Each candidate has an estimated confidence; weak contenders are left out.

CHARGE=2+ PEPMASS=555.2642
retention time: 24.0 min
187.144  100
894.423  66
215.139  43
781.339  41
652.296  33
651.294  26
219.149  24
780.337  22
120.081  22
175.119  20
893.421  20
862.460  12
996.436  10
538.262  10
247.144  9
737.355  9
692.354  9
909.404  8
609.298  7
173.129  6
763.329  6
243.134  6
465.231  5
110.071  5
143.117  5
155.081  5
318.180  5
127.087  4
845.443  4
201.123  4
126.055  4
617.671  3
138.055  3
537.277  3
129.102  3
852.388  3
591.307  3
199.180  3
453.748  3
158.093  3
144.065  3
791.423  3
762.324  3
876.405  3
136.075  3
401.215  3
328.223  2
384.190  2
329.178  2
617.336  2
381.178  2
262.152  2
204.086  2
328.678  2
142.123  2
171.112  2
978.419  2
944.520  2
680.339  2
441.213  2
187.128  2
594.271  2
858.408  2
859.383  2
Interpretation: LSGDGAGETFR (prob. 95%)
Calculated monoisotopic mass: 1108.5149 Da | Error: -0.9 ppm | Share of listed intensity explained: 15% | Cleavages seen: 7 of 10 | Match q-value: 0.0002 | Peptide ends: one end was not made by the enzyme | Residues the ladder does not order: G7-F10
Assignments: 120.081 F immonium, 158.093 y1-NH3, 173.129 a2, 175.119 y1, 201.123 b2, 609.298 y5, 680.339 y6, 737.355 y7, 852.388 y8, 909.404 y9, 978.419 y10-H2O, 996.436 y10

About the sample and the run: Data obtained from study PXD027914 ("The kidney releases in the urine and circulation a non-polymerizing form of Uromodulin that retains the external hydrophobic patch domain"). The sample is from Homo sapiens. The sample: material: urine; method: Orbitrap Exploris 480, FAIMS 3 compensation voltages, 180 min gradient. Digestion: trypsin. How were the ions fragmented? By HCD.